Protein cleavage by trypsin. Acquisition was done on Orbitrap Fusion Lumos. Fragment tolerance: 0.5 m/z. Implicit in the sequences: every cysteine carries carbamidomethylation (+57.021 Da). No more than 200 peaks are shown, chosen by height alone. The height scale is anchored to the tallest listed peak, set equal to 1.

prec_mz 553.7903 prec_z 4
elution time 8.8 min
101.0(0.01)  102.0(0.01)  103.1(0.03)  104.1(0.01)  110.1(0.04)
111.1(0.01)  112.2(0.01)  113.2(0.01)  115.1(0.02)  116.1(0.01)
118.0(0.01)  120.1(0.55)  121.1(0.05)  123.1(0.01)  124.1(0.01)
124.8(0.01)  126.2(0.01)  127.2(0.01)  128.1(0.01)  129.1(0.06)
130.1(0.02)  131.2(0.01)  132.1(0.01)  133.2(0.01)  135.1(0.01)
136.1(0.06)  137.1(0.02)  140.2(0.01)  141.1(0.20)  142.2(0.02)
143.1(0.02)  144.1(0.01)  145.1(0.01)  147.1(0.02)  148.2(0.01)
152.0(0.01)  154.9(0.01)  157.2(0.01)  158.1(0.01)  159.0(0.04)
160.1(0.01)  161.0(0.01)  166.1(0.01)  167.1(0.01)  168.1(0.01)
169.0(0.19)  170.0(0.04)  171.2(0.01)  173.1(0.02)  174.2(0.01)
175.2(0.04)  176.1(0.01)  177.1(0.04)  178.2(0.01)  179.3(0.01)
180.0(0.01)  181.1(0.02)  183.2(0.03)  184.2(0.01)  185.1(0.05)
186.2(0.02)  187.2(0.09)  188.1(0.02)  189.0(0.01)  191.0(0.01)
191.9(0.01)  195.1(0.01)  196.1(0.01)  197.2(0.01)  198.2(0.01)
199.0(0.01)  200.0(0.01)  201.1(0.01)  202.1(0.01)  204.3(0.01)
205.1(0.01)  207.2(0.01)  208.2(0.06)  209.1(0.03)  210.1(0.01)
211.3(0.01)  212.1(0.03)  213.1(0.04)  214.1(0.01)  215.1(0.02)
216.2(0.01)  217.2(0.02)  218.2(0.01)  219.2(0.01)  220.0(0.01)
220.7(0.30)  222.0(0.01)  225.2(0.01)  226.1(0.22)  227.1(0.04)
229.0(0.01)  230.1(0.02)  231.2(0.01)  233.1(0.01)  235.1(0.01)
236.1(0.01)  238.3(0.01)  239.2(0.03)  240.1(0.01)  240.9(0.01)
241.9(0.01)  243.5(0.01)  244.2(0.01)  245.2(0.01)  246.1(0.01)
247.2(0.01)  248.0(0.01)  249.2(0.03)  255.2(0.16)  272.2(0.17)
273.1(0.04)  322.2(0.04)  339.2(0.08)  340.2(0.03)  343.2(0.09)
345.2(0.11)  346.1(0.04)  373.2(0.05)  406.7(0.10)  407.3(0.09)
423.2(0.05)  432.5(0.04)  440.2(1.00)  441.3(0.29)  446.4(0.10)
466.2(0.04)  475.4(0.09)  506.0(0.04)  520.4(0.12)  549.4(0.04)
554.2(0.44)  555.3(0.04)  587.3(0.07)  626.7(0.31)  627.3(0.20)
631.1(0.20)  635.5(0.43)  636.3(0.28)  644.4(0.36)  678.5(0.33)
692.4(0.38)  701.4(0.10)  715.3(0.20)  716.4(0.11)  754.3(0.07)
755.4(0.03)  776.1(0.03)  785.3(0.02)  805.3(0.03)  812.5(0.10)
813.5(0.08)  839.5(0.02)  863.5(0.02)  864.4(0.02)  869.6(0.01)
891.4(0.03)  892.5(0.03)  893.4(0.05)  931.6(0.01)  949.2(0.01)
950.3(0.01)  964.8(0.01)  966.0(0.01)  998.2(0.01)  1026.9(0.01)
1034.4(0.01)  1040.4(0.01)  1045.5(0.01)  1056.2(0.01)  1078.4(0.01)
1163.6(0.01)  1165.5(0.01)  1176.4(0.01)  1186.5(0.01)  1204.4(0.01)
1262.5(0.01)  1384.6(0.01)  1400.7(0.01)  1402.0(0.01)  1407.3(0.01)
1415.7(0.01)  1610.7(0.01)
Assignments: imm(H) 110.1, imm(F) 120.1, y1 175.2, b2-H2O 208.2, y4 2+ 220.7, b2 226.1, y2-NH3 255.2, y2 272.2, b3-NH3 322.2, b3 339.2, y3 343.2, y8 2+ 406.7, y4 440.2, y4 isotope 441.3, b8-H2O 2+ 446.4, y5 587.3, y6-NH3 627.3, b12-H2O 2+ or b6 635.5, y6 644.4, y7 715.3, y7 isotope 716.4, b7-H2O 754.3, y8 812.5, b8-H2O 891.4, b8-NH3 892.5
Peptide: QPIPAQHHFSSGIPAGFPAPR
Estimated probability: 0.99
PTMs: none
Formula: C102H150N30O26
Error: -0.7 ppm
Cleavages seen: 10 of 20
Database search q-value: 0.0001
Precursor neutral mass: 2211.132 Da
Stretches of unproven order: Q1-P2, P4-I13